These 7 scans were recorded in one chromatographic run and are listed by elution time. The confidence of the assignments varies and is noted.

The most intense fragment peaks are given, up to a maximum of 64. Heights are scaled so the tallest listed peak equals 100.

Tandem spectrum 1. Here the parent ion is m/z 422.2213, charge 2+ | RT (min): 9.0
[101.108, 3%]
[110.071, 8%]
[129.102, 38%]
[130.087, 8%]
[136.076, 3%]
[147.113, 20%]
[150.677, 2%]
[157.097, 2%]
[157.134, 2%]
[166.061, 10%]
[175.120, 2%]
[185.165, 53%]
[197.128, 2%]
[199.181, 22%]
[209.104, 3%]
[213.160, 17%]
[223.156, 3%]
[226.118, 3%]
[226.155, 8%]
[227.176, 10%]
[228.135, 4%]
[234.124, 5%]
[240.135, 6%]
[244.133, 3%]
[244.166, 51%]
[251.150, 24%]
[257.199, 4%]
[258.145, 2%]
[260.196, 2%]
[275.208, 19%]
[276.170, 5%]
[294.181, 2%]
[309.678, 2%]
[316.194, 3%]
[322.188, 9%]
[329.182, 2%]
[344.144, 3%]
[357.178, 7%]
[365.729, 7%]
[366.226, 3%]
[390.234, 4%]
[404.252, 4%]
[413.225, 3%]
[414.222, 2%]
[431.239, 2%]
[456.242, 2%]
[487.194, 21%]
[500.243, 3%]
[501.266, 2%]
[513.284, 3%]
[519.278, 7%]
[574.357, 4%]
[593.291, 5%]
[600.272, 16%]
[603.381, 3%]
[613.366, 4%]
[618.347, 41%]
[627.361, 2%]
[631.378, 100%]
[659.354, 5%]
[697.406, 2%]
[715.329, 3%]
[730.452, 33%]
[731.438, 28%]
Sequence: IHAYDPK
Match confidence: uncertain
Peak labels: 101.108: K immonium, 110.071: H immonium, 129.102: y1-H2O, 130.087: y1-NH3, 136.076: Y immonium, 147.113: y1, 223.156: a2, 226.155: y2-H2O, 234.124: b4-H2O 2+, 244.166: y2, 251.150: b2, 322.188: b3, 487.194: internal HAYD, 593.291: y5, 600.272: b5

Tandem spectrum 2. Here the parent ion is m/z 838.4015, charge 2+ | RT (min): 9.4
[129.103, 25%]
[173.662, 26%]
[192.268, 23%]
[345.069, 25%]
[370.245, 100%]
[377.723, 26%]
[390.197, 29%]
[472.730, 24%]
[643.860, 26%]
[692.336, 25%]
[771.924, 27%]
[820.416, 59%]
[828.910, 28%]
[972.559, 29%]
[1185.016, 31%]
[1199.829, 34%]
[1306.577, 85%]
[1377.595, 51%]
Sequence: KAVAPVAETKSDDSEE
Match confidence: uncertain
Peak labels: 370.245: b4, 1306.577: y12, 1377.595: y13

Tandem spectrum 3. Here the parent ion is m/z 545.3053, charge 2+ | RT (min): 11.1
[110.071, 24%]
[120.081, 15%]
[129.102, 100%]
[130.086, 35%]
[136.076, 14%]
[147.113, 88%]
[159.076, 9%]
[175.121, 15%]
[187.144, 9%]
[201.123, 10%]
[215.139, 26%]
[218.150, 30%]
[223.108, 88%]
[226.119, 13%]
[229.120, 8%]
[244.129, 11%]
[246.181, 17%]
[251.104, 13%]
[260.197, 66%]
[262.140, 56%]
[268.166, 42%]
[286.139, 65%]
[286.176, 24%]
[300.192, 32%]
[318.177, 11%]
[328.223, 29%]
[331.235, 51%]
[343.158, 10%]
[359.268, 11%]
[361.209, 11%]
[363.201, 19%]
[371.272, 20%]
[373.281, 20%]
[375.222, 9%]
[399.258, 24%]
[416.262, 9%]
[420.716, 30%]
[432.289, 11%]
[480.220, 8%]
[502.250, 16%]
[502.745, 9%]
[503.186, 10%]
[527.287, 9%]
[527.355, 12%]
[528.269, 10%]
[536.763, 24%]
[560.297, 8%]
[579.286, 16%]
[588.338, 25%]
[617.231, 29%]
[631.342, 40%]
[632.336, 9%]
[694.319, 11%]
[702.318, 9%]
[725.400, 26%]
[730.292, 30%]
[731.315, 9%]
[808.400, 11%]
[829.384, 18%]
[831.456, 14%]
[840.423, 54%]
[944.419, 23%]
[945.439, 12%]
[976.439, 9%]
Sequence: unknown
A peptide near this m/z would explain some peaks: SYDHNLVDK/2 at m/z 545.76, with 147.113: y1, 251.104: b2, 262.140: y2, 361.209: y3, 503.186: b4, 588.338: y5, 617.231: b5, 829.384: b7, 840.423: y7

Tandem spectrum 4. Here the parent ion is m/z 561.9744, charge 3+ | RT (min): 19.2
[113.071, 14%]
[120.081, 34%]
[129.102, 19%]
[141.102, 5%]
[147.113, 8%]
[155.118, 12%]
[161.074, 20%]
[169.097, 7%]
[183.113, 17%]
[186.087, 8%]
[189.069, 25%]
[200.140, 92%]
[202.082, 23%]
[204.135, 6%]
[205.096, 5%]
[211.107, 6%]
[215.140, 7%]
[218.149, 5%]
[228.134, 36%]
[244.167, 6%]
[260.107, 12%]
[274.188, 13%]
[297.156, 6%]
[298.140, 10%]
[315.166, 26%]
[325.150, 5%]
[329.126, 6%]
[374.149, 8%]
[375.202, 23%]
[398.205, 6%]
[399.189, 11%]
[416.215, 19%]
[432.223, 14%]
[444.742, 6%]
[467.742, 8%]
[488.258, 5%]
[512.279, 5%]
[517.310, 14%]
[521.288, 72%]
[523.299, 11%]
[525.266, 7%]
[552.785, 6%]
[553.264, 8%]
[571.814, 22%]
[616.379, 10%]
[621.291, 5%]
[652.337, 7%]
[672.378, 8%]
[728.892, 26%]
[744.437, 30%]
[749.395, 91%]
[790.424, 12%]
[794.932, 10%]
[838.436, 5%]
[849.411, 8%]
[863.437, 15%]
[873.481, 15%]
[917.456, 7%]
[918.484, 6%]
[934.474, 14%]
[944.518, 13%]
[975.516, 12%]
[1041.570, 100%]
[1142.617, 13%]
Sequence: NLSNLTPAEGAVNKAGK
Match confidence: secure
Peak labels: 129.102: y1-H2O, 141.102: internal PA-CO, 147.113: y1, 169.097: internal PA, 200.140: a2, 202.082: internal SN, 204.135: y2, 211.107: b2-NH3, 215.140: internal LT, 228.134: b2, 297.156: b3-H2O, 298.140: b3-NH3, 315.166: b3, 399.189: internal TPAE, 416.215: internal SNLT, 512.279: y11-H2O 2+, 517.310: y5, 521.288: y11 2+, 525.266: b5-NH3, 571.814: y12 2+, 616.379: y6, 728.892: y15 2+, 744.437: y8, 873.481: y9, 944.518: y10, 1041.570: y11, 1142.617: y12

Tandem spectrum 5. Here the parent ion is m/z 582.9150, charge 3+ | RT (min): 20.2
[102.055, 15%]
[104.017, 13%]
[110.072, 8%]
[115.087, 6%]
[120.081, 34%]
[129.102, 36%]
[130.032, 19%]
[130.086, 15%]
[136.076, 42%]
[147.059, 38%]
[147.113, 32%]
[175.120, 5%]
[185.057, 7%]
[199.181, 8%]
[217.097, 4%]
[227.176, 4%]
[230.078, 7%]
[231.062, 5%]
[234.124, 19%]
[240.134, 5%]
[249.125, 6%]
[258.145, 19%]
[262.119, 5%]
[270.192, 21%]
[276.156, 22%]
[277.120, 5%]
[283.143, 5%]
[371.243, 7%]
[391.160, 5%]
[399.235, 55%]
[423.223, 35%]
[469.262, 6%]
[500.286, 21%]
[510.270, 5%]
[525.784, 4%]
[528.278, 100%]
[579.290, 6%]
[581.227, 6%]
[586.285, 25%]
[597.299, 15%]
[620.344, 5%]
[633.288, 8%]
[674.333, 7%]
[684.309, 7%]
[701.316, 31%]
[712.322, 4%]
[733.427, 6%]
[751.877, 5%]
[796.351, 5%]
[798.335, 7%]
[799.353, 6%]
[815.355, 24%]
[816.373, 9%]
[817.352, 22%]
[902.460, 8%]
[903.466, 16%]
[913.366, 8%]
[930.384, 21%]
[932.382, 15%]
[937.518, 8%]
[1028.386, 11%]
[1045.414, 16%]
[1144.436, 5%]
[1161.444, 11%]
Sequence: RLEEC[+71.0371]DDNDYFEK
Match confidence: probable
Peak labels: 102.055: E immonium, 120.081: F immonium, 129.102: y1-H2O, 130.086: y1-NH3, 136.076: Y immonium, 147.113: y1, 230.078: internal DN, 231.062: internal DD, 249.125: internal FE-CO, 258.145: y2-H2O, 270.192: b2, 276.156: y2, 277.120: internal FE, 371.243: a3, 399.235: b3, 423.223: y3, 500.286: a4, 510.270: b4-H2O, 528.278: b4, 581.227: b9 2+, 586.285: y4, 684.309: b5-H2O, 701.316: y5, 798.335: y6-NH3, 815.355: y6, 817.352: b6, 913.366: y7-NH3, 930.384: y7, 932.382: b7, 1028.386: y8-NH3, 1045.414: y8, 1161.444: b9

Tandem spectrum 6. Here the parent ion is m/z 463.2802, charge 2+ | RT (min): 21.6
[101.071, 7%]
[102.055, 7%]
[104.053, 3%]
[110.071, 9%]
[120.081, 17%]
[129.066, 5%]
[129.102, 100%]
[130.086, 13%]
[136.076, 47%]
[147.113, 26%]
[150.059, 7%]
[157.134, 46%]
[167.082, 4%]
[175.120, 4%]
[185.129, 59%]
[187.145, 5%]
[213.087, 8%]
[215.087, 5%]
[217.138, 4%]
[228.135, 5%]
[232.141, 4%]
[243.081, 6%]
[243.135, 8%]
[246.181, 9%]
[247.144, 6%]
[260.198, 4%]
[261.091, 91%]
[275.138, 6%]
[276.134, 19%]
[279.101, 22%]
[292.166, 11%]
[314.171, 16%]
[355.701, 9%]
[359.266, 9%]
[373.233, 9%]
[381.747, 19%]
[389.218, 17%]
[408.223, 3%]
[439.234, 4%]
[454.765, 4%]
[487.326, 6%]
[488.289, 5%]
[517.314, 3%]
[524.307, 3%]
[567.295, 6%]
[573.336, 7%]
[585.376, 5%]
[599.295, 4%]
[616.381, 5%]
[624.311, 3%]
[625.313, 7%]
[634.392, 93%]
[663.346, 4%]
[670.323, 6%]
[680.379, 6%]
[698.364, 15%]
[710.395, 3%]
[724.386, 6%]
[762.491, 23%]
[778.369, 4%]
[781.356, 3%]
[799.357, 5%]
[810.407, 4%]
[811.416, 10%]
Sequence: no confident match

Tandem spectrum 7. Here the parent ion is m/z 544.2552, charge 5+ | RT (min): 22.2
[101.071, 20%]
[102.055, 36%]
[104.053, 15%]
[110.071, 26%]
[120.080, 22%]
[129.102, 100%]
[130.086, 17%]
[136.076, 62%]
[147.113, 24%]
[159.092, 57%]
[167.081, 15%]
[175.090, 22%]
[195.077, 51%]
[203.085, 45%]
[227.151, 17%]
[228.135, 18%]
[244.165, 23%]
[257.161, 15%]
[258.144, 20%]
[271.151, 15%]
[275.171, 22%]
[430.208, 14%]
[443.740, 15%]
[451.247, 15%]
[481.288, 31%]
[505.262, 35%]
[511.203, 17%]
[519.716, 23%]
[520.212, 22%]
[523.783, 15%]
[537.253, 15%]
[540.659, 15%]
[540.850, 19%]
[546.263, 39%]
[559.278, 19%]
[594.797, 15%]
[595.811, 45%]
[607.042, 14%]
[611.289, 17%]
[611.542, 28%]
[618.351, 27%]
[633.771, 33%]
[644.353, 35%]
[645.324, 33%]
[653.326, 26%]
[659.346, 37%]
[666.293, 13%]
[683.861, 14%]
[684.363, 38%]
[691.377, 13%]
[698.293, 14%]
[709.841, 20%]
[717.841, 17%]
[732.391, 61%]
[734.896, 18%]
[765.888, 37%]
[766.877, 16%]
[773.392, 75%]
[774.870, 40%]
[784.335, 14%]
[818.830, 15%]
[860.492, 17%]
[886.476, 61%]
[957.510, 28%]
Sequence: QM[+15.9949]GGHFGTHSLNEDGSWKNLTEQK
Match confidence: probable
Peak labels: 101.071: a1, 102.055: E immonium, 104.053: M immonium, 110.071: H immonium, 120.080: F immonium, 129.102: y1-H2O, 130.086: y1-NH3, 147.113: y1, 159.092: W immonium, 257.161: y2-H2O, 258.144: y2-NH3, 275.171: y2, 505.262: y4, 519.716: b10-H2O 2+, 520.212: b10-NH3 2+, 523.783: y8 2+, 540.659: parent-H2O 5+, 540.850: parent-NH3 5+, 595.811: y10 2+, 618.351: y5, 633.771: b12-NH3 2+, 653.326: y11 2+, 698.293: b13-NH3 2+, 717.841: y12 2+, 732.391: y6, 774.870: y13 2+, 860.492: y7
Apparently also in the isolation window: MALNLNEQR/2 at m/z 544.78, with 203.085: b2, 546.263: y4, 659.346: y5, 773.392: y6, 886.476: y7, 957.510: y8

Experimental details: Organisms in this study: Cellulophaga lytica and Pseudosulfitobacter pseudonitzschiae. The study examines how coculture on agar affects the proteomes of the marine bacteria Pseudosulfitobacter pseudonitzschiae SW and Cellulophaga lytica PlyA2, which interact through microbial hitchhiking. Monocultures of each strain and cocultures were grown on rich marine agar, with four biological replicate plates per condition, and analysed by label-free shotgun proteomics. The sample: material: cells from agar colonies; medium: RMAR agar (1.2% agar). enzyme=trypsin. The measurements used Orbitrap Exploris 480 as the mass spectrometer and HCD for fragmentation.